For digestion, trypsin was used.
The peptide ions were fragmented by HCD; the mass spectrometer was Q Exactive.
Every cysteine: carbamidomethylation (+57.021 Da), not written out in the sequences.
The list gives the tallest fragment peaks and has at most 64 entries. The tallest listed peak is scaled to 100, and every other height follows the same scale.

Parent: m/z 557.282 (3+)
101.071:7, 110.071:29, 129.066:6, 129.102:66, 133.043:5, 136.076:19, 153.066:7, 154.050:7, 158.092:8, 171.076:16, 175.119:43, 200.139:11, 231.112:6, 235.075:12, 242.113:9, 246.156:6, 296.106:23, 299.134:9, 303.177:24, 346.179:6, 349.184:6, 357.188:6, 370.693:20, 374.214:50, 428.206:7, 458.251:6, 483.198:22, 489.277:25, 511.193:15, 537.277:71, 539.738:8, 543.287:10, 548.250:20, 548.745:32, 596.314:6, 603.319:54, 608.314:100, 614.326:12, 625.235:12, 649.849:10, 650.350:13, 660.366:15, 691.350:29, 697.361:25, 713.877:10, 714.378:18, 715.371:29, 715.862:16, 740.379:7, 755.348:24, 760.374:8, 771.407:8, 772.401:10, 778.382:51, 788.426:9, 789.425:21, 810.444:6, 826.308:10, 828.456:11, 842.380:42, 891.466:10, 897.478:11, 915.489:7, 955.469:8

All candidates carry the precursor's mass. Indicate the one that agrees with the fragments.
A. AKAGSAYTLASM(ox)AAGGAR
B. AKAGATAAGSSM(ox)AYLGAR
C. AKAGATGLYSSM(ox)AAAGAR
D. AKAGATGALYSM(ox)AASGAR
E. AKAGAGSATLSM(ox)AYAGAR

E
Matched fragment ions of the b and y series: 4 for A, 5 for B, 5 for C, 4 for D and 16 for E.

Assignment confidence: confident, 98%
Identified fragments:
101.07	internal AG-CO
129.07	internal AG
136.08	imm Y
158.09	y1-NH3+
175.12	y1+
200.14	b2+
235.08	internal SM(ox)
246.16	y2+
303.18	y3+
349.18	b9-H2O++
357.19	y4-NH3+
374.21	y4+
458.25	b11++
537.28	y5+
543.29	b7+
596.31	b8-H2O+
608.31	y6+
614.33	b8+
691.35	y7-CH4SO+
697.36	b9-H2O+
715.37	b9+
755.35	y7+
778.38	y8-CH4SO+
810.44	b10-H2O+
828.46	b10+
842.38	y8+
891.47	y9-CH4SO+
897.48	b11-H2O+
915.49	b11+
955.47	y9+